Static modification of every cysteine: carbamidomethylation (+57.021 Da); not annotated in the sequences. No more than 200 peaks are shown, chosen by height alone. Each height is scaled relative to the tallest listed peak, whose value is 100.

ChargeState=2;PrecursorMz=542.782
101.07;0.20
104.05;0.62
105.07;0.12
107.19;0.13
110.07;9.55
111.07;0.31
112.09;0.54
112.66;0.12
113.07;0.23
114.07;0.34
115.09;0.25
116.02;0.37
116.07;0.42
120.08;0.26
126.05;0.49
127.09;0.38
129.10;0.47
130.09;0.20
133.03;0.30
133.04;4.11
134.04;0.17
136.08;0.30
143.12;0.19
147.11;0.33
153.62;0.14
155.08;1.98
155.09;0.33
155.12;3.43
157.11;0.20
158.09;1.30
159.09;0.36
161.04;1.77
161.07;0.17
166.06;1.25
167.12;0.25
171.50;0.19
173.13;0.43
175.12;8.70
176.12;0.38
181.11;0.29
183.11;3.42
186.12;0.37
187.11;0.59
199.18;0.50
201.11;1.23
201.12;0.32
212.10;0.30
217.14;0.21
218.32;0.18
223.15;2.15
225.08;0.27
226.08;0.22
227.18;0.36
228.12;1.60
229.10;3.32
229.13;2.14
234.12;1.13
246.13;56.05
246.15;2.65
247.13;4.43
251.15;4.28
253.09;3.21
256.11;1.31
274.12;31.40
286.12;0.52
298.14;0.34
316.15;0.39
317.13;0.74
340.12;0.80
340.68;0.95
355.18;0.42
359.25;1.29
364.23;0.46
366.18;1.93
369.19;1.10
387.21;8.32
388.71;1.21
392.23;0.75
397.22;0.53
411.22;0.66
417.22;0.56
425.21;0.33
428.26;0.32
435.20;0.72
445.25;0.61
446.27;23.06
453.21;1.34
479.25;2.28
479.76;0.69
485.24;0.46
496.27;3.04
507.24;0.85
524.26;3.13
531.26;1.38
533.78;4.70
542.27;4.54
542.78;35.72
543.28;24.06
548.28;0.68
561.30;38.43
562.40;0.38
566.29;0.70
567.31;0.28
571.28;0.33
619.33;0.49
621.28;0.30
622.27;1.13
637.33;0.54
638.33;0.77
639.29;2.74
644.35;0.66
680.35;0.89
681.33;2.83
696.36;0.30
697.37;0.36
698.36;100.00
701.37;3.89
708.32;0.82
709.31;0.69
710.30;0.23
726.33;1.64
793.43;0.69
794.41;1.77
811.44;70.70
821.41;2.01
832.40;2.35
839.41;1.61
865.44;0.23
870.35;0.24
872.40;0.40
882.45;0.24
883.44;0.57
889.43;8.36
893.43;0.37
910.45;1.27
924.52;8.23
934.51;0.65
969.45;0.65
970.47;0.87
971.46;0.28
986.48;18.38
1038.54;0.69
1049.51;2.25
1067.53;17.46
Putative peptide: CLLHDSIAR - 99%
Modified residues: only the fixed ones; Explained intensity: 80%; Bonds covered: 8 of 8; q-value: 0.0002; Order taken from the database: none
Ion assignments: [(110.07, "imm. H"), (111.07, "imm. H iso1"), (112.09, "imm. R-NH3"), (133.04, "a1"), (134.04, "a1 iso1"), (157.11, "y1-H2O"), (158.09, "y1-NH3"), (173.13, "internal-SI-CO"), (175.12, "y1"), (176.12, "y1 iso1"), (183.11, "internal-SI-H2O"), (199.18, "internal-LL-CO"), (201.12, "internal-SI"), (223.15, "internal-LH-CO"), (227.18, "internal-LL"), (229.13, "y2-NH3"), (246.13, "a2"), (246.15, "y2"), (247.13, "a2 iso1"), (251.15, "internal-LH"), (253.09, "internal-HD"), (256.11, "b2-H2O"), (274.12, "b2"), (298.14, "internal-DSI-H2O"), (316.15, "internal-DSI"), (340.12, "internal-HDS"), (340.68, "y6-H2O++"), (364.23, "internal-LLH"), (366.18, "internal-LHD"), (369.19, "b3-H2O"), (387.21, "b3"), (397.22, "y7-H2O++"), (428.26, "y4-H2O"), (446.27, "y4"), (453.21, "internal-LHDS"), (533.78, "precursor-H2O++"), (542.78, "precursor++"), (543.28, "precursor++ iso1"), (561.30, "y5"), (621.28, "b5-H2O"), (639.29, "b5"), (680.35, "y6-H2O"), (681.33, "y6-NH3"), (698.36, "y6"), (726.33, "b6"), (793.43, "y7-H2O"), (794.41, "y7-NH3"), (811.44, "y7"), (839.41, "b7"), (882.45, "a8"), (910.45, "b8"), (924.52, "y8")]

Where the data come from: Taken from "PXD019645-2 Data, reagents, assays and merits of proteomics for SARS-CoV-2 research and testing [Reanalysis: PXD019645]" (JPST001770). Enzyme: trypsin. The measurements were made on Orbitrap Fusion Lumos.